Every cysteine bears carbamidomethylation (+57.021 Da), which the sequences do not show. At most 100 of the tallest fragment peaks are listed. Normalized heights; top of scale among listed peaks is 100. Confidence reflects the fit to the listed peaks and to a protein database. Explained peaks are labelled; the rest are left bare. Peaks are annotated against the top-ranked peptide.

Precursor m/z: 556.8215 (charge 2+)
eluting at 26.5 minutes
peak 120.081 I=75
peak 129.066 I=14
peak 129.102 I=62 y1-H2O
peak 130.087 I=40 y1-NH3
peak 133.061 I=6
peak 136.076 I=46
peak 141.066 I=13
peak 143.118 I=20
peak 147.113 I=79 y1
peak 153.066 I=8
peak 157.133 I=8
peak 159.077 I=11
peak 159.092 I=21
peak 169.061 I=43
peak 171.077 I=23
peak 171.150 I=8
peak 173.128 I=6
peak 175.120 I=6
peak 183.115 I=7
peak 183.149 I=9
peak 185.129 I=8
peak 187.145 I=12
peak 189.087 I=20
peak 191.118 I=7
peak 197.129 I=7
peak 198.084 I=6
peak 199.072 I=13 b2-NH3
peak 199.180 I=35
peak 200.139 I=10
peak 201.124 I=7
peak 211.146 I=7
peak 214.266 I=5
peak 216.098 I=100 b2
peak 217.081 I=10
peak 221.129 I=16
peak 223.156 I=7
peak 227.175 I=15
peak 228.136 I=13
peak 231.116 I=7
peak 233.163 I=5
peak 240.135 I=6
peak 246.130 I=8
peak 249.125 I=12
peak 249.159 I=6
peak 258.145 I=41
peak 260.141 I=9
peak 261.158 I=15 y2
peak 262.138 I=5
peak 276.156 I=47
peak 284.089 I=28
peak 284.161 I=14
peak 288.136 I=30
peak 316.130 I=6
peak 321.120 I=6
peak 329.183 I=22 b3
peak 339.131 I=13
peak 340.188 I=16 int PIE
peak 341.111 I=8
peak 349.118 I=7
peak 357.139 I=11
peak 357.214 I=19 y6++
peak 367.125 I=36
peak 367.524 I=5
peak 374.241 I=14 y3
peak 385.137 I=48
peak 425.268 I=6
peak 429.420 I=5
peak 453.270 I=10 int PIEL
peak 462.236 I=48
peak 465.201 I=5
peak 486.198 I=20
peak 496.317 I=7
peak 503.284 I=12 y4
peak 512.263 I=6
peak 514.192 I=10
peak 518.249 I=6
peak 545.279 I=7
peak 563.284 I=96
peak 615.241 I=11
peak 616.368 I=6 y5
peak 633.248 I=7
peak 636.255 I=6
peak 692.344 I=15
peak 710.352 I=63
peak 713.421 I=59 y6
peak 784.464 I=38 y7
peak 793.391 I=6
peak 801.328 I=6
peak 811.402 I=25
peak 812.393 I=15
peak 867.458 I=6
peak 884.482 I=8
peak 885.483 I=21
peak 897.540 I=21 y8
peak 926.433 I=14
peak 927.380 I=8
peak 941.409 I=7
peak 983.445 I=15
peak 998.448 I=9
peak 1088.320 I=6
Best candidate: TNIAPIELNK (confidence 0.99)
Molecular formula: C49H85N13O16; Calculated mass: 1111.6237 Da; Matched intensity: 28%; Backbone bonds with an ion: 8 of 9; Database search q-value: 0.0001
Apparently also in the isolation window: EGDTFTWEK/2 at m/z 556.75, with 276.156: y2; 462.236: y3; 563.284: y4; 710.352: y5; 811.402: y6; 926.433: y7; 983.445: y8

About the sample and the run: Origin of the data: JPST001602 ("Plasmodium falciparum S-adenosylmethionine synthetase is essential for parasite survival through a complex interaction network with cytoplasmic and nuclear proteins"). Experimental condition: organism: Plasmodium falciparum; strain: NF54; extract: streptavidin pull-down of biotinylated proteins; method: nanoLC-MS/MS Orbitrap Exploris 480 DDA positive mode. The protease here was trypsin. The experiment used HCD for fragmentation.